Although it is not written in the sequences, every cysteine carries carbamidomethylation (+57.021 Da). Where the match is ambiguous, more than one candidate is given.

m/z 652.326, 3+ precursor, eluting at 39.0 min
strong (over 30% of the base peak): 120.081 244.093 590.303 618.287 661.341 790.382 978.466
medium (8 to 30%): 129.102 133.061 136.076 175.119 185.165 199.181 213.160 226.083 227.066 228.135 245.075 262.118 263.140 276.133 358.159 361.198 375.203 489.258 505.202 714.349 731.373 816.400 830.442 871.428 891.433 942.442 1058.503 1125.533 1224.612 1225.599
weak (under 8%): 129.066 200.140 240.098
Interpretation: DQFNLIVFSTEATQWR [0.99]
Mods: none
Elemental formula: C89H131N23O27
Intensity explained: 77%
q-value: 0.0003
Protein: Inter-alpha-trypsin inhibitor heavy chain H4 (ITIH4, Q14624)
Protein's organism: Homo sapiens
Peak labels:
m/z 120.081: immonium F
m/z 175.119: y1
m/z 185.165: int IV-CO
m/z 200.140: int NL-CO
m/z 213.160: int IV
m/z 226.083: b2-H2O
m/z 227.066: b2-NH3
m/z 228.135: int NL
m/z 244.093: b2
m/z 262.118: int FN
m/z 276.133: int QF
m/z 361.198: y2
m/z 375.203: int FNL
m/z 489.258: y3
m/z 505.202: b4
m/z 590.303: y4
m/z 618.287: b5
m/z 661.341: y5
m/z 714.349: b6-NH3
m/z 731.373: b6
m/z 790.382: y6
m/z 830.442: b7
m/z 891.433: y7
m/z 978.466: y8
m/z 1125.533: y9
m/z 1224.612: y10

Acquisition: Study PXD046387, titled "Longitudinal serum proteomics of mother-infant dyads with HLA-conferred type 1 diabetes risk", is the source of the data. Organism(s): Homo sapiens. Recorded for this sample: material: cord blood serum; clinical group: HLA-conferred type 1 diabetes risk; time: birth. The peptides come from proteins digested with trypsin. Fragmentation by HCD; spectra measured on Q Exactive HF.